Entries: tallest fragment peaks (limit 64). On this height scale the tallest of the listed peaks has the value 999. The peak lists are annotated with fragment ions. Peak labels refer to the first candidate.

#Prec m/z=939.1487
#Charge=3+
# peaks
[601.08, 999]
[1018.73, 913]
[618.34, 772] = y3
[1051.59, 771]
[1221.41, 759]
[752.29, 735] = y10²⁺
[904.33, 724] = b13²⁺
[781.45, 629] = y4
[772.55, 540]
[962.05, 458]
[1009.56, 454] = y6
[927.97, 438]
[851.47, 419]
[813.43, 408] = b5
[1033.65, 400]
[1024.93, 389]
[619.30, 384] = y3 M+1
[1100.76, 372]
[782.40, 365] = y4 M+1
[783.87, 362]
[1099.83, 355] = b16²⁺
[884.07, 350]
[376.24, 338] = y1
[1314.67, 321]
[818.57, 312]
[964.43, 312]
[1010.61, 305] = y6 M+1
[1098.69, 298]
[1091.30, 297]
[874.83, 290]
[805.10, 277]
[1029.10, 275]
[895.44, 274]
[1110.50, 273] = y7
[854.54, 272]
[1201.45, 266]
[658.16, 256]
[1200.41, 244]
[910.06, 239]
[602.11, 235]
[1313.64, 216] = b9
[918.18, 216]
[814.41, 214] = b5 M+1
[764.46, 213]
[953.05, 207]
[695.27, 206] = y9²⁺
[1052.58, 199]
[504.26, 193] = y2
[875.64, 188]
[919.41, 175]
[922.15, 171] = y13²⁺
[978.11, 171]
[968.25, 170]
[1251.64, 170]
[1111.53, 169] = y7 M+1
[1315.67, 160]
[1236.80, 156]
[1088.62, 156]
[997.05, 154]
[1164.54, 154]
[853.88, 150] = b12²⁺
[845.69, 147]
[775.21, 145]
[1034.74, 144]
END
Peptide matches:
1. [TMT6plex]-VEQNIC[Carbamidomethyl]NLLNDYTDLYNQK[TMT6plex]: 99%
Elemental formula: C117[13C]8H197N29[15N]2O40S
Calculated monoisotopic mass: 2814.4264 Da
Mass error: -0.8 ppm
Intensity explained: 33%
Protein: CCA tRNA nucleotidyltransferase, mitochondrial (CCA1, P21269)
Precursor neutral mass: 2814.424 Da
Stretches of unproven order: V1-I5, N7-L9, D11-Y12, D14-L15

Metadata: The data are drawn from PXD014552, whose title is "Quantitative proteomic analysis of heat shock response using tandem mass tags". Biological source: Saccharomyces cerevisiae. Sample details: run type: fraction series; method: TMT 2-plex, multinotch SPS-MS3, Orbitrap Fusion; fraction: super-fraction 7. Expect fragment mass errors of up to 0.5 m/z.